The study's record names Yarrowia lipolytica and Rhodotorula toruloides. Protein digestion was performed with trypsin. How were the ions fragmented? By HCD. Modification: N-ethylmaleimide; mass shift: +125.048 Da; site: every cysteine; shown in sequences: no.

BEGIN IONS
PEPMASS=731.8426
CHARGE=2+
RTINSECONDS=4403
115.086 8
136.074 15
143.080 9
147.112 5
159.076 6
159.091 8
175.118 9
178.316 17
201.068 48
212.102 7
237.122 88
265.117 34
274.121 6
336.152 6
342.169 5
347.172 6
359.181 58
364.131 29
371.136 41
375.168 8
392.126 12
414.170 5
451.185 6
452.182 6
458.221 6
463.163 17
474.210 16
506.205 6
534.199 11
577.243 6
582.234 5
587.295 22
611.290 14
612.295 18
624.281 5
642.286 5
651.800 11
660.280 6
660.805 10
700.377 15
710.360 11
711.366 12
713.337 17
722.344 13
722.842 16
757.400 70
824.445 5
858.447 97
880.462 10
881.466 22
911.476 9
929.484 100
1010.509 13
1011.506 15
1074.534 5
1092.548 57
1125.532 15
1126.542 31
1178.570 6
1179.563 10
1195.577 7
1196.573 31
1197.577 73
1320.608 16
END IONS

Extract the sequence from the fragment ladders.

The precursor at m/z 731.8426 with charge 2+ has a neutral mass of 1461.671 Da.

The y ions, taken from the C-terminus, build up from water plus a proton (19.018):
y1 175.118: +156.100 = R
y3 474.210: +299.092 = a gap, perhaps A + C(+125.05)
y4 587.295: +113.085 = L/I
y5 700.377: +113.082 = L/I
y6 757.400: +57.023 = G
y7 858.447: +101.047 = T
y8 929.484: +71.037 = A
y9 1092.548: +163.064 = Y
y10 1320.608: +228.060 = C(+125.05)
The gap from the last y ion to the whole peptide (MH+) is 142.07, which corresponds to tentatively A + A

The b series is read from the N-terminus and starts from a proton (1.007):
b2 143.080: +142.073 = tentatively A + A
b3 371.136: +228.056 = C(+125.05)
b4 534.199: +163.063 = Y

Result: <gap 142.073>CYATGLL<gap 299.092>R, incomplete where a mass is shown. Leu and Ile weigh the same, so both are written L.

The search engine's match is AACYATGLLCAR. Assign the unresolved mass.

142.073 Da is AA, whose residues add up to 142.074.
299.092 Da is C[Nethylmaleimide]A, whose residues add up to 299.094.
Calculated mass 1461.674 Da; observed 1461.671 Da.

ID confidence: 99%
Peak annotations: 929.484 = y8; 858.447 = y7; 757.400 = y6; 1092.548 = y9; 371.136 = b3; 364.131 = CY-CO internal; 587.295 = y4; 463.163 = ACY internal; 722.842 = parent-H2O(2+); 474.210 = y3; 1320.608 = y10; 136.074 = Y immonium; 700.377 = y5; 392.126 = CY internal; 651.800 = y10-H2O(2+); 534.199 = b4; 660.805 = y10(2+); 175.118 = y1; 911.476 = y8-H2O; 143.080 = b2; 115.086 = a2; 506.205 = a4; 159.076 = TG internal; 336.152 = YAT internal; 1074.534 = y9-H2O